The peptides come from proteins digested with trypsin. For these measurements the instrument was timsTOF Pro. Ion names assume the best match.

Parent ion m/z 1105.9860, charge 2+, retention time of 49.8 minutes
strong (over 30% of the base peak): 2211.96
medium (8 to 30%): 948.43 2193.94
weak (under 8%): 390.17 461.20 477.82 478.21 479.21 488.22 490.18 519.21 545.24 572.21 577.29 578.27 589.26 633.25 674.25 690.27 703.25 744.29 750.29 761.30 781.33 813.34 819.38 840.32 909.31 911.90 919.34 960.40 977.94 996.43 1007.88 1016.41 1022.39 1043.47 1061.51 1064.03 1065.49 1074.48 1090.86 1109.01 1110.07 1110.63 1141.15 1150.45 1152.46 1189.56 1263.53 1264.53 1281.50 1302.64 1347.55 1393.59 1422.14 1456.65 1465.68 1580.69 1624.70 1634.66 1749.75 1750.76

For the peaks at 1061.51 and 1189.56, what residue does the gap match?
gap=128.05; residue=glutamine (Q); residue mass=128.06

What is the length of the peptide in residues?
Length: 19 residues.

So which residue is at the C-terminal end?
K, that is, lysine.

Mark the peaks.
mz,ion
390.17,b3
461.20,b4
478.21,y4
589.26,b6
819.38,y7
909.31,b8
948.43,y8
1022.39,b9
1043.47,y9-18
1061.51,y9
1150.45,b10
1189.56,y10
1263.53,b11
1264.53,b11 13C
1302.64,y11
1634.66,b14
1750.76,y15

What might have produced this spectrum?
1. M[+15.9949]IEAGAC[+57.0215]C[+57.0215]IQIENQVSDEK, probability 0.99

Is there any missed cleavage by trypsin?
Missed sites: 0.

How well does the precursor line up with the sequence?
Calculation gives m/z 1105.9900, hence an error of -3.6 ppm.

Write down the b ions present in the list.
b3, b4, b6, b8, b9, b10, b11 and b14.

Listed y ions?
y4, y7, y8, y9, y10, y11 and y15.